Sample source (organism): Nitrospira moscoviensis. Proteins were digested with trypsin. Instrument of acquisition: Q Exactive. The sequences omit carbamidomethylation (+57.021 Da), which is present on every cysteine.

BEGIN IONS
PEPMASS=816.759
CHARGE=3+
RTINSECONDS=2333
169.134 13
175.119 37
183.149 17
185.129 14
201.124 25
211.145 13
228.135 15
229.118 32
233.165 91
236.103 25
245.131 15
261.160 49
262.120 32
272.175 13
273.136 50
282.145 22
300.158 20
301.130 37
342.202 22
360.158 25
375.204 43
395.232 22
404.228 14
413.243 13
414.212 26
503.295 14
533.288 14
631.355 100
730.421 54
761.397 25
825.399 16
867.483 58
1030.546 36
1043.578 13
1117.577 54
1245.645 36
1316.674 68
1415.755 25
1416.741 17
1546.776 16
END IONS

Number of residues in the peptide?
21 residues long.

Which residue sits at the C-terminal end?
Arginine (R)

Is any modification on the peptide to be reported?
Negative.

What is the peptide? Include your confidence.
1. LFNWLDLMVAQSYHVGAVQTR - firm

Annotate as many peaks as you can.
175.119 [y1], 404.228 [y3], 503.295 [y4], 631.355 [y6], 730.421 [y7], 867.483 [y8], 1030.546 [y9], 1117.577 [y10], 1245.645 [y11], 1316.674 [y12], 1415.755 [y13], 1546.776 [y14], 261.160 [b2], 375.204 [b3], 233.165 [a2], 201.124 [int. LD-CO], 228.135 [int. VQ], 229.118 [int. LD], 245.131 [int. LM], 262.120 [int. FN], 273.136 [int. NW-CO], 301.130 [int. NW], 342.202 [int. LDL], 360.158 [int. DLM], 414.212 [int. NWL]

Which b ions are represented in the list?
b2 and b3.

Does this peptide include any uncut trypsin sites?
Zero missed sites.

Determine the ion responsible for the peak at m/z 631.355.
The ion at m/z 631.355 is y6, corresponding to the last 6 residues (GAVQTR), charge 1+.

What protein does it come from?
LPS-assembly protein LptD (NITMOv2_1443, A0A0K2GA99), residues 538 to 558.